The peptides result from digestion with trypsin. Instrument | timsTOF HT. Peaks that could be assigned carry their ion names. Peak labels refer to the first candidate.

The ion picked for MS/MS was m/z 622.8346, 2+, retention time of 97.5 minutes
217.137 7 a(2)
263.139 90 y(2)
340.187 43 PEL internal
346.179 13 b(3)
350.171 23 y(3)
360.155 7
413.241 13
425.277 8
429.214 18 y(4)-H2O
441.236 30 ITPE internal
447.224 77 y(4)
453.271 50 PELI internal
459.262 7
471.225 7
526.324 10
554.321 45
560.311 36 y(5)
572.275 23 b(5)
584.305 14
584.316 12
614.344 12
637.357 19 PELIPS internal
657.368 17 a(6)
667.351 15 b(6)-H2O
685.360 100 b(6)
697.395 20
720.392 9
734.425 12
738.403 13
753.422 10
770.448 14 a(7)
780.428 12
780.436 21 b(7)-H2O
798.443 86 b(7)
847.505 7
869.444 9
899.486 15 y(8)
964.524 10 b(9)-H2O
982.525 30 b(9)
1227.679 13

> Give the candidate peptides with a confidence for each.
MITPELIPSPF
Chance of being right: 99%
Could also be: n/a

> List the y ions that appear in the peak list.
y2, y3, y4, y5 and y8.

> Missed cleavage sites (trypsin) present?
No site was missed.

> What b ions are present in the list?
b3, b5, b6, b7 and b9.

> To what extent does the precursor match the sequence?
By calculation the m/z is 622.8334, which means an error of +1.9 ppm.